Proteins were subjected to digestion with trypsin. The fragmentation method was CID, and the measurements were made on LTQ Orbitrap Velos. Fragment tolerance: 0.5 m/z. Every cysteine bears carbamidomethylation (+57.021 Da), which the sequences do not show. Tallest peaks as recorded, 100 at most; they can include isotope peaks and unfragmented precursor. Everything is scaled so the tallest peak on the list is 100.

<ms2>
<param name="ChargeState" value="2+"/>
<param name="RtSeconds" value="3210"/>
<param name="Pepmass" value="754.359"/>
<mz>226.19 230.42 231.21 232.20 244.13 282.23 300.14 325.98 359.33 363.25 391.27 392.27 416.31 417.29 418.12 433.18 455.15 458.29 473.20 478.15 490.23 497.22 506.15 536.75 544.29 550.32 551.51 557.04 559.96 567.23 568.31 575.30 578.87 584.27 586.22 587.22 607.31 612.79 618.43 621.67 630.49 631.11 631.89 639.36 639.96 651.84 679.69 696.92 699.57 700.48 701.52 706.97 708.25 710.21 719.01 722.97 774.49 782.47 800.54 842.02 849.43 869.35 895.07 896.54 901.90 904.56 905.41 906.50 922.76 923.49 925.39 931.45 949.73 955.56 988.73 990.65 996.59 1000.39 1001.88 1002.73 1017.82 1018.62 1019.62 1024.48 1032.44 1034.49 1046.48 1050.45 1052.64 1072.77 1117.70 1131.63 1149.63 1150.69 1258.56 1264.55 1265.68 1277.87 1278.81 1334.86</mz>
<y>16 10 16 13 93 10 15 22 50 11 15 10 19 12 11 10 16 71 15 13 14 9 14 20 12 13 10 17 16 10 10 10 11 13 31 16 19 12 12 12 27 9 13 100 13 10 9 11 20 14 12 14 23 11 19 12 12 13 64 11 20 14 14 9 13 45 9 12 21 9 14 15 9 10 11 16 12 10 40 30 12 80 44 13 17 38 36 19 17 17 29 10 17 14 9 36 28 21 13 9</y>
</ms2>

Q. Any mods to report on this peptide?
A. Yes, the peptide is modified: dioxidation on W5.

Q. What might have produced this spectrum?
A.
1. TECVW[+31.9898]TLQVDPK: very likely, 90%

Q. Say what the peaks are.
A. y2+ at 244.13, y3+ at 359.33, y4+ at 458.29, y5+ at 586.22, y6+ at 699.57, y7+ at 800.54, y8+ at 1018.62, y9+ at 1117.70, y10+ at 1277.87, y10++ at 639.36, b2+ at 231.21, b3+ at 391.27, b4+ at 490.23, b5+ at 708.25, b8+ at 1050.45, b9+ at 1149.63, b10+ at 1264.55, y2-H2O+ at 226.19, b7-H2O+ at 904.56, b8-H2O+ at 1032.44, b9-H2O+ at 1131.63, a3+ at 363.25, b7-H2O+ 13C at 905.41, y8+ 13C at 1019.62, b9+ 13C at 1150.69, b10+ 13C at 1265.68, y10+ 13C at 1278.81

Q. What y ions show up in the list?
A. y2, y3, y4, y5, y6, y7, y8, y9 and y10.

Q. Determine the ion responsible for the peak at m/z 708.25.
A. m/z 708.25 is labelled b5+, which refers to the first 5 residues (TECVW), charge 1+.

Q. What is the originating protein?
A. Major seminal plasma glycoprotein PSP-I (P35495), residues 49 to 60; the same sequence is also encoded elsewhere (other genes: 5).

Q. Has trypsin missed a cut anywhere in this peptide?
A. No.